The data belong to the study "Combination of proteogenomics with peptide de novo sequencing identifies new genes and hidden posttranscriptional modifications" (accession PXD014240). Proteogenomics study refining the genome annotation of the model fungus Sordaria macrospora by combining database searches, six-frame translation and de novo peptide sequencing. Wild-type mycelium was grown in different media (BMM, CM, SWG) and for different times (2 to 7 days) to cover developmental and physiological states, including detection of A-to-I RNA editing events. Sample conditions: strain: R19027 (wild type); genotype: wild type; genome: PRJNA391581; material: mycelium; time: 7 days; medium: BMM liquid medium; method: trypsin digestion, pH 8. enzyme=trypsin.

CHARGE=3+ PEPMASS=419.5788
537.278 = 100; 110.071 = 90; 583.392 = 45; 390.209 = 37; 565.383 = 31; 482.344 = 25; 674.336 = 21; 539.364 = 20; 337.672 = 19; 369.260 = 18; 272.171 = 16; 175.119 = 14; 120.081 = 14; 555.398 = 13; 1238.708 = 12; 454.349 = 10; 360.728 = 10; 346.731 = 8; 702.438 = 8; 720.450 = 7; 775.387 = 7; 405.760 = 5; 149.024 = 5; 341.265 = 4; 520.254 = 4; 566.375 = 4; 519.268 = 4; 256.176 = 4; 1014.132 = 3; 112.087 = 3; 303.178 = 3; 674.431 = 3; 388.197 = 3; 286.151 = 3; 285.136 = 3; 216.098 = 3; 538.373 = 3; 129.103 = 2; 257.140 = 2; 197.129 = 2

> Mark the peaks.
ion	m/z
y1	175.119
y2	303.178
y3	390.209
y4	537.278
y5	674.336
y5++	337.672
y6	775.387
y6++	388.197
b2	256.176
b3	369.260
b4	482.344
b5	583.392
b6	720.450
b6++	360.728
y2-NH3	286.151
y4-H2O	519.268
y4-NH3	520.254
b2-NH3++	120.081
b5-H2O	565.383
b6-H2O	702.438
a3	341.265
a4	454.349
a5	555.398
int. SQ	216.098
int. HF-CO	257.140
int. HF	285.136
H immonium	110.071
R-NH3 immonium	112.087

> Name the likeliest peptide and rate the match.
RVLLTHFSQR - secure, 99%